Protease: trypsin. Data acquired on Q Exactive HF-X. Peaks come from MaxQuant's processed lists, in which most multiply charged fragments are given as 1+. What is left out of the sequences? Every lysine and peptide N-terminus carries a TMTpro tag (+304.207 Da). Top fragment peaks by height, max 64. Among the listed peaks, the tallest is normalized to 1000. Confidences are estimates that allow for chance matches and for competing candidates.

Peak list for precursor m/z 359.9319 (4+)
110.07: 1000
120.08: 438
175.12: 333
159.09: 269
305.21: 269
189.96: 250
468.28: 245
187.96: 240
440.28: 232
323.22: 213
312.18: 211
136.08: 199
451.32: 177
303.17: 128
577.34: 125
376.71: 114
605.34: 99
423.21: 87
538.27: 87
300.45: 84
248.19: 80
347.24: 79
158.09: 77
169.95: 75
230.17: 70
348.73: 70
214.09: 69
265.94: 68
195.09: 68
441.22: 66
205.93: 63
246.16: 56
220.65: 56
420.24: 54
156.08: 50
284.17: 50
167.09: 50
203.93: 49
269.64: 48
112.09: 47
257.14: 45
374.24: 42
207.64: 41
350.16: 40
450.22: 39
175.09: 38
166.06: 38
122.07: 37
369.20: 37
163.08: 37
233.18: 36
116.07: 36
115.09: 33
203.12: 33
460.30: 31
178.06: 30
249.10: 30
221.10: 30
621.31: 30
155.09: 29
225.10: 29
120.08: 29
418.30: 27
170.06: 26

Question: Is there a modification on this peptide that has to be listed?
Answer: Yes, the peptide carries oxidation on M4.

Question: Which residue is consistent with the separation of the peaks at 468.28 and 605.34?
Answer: For a gap of 137.06, the match is histidine (H), with residue mass 137.06.

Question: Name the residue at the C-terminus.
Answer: Arginine, symbol R.

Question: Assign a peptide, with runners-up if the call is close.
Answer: {"YHFM(ox)PEHR": "99%"}

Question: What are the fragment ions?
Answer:
immonium H	110.07
immonium R-NH3	112.09
immonium F	120.08
immonium Y	136.08
y1-NH3	158.09
y1	175.12
y4++	269.64
b2++	303.17
whole tag	305.21
y2	312.18
b3++	376.71
y3-H2O	423.21
a1	440.28
y3	441.22
b4++	450.22
b1	468.28
y4	538.27
a2	577.34
b2	605.34
y5-CH4SO	621.31